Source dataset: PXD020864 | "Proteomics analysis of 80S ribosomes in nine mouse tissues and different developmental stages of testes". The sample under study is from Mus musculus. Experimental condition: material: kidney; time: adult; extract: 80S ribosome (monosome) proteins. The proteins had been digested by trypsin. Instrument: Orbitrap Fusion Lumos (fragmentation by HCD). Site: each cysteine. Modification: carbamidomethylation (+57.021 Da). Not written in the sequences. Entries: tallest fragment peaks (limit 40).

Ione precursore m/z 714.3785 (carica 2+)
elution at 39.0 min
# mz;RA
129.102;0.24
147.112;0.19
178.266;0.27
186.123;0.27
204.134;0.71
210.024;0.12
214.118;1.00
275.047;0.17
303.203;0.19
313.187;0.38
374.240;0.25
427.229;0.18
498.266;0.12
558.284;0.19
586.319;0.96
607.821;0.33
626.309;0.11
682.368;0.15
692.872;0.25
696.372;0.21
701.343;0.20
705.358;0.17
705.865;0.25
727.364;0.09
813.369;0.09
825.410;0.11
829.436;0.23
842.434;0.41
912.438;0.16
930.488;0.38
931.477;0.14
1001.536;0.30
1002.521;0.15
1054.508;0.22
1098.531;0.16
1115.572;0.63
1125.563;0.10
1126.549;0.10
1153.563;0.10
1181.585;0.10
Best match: [Carbamyl]-GIVNATKDPDAVGK
P(correct): 85%
Close rivals: another sequence or form (prob. 15%)
PTMs: carbamylation on the N-terminus
Explained intensity: 74%
Bond coverage: 11 of 13
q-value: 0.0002
Protein: NADH dehydrogenase [ubiquinone] 1 alpha subcomplex subunit 9, mitochondrial (Ndufa9, Q9DC69)
Position in protein: 248-261
Neutral mass: 1426.742 Da
Order not fixed by the main ion series: G1-I2, P9-D10
Ion assignments: 214.118 -> b2 | 586.319 -> y6 | 204.134 -> y2 | 1115.572 -> y11 | 842.434 -> b8 | 313.187 -> b3 | 930.488 -> y9 | 607.821 -> y12^2 | 186.123 -> a2 | 705.865 -> prec-17^2 | 374.240 -> y4 | 129.102 -> y1-18 | 829.436 -> y8 | 1054.508 -> b10 | 701.343 -> y7 | 303.203 -> y3 | 558.284 -> y11^2 | 147.112 -> y1 | 427.229 -> b4 | 1098.531 -> y11-17 | 498.266 -> b5 | 825.410 -> b8-17 | 1125.563 -> b11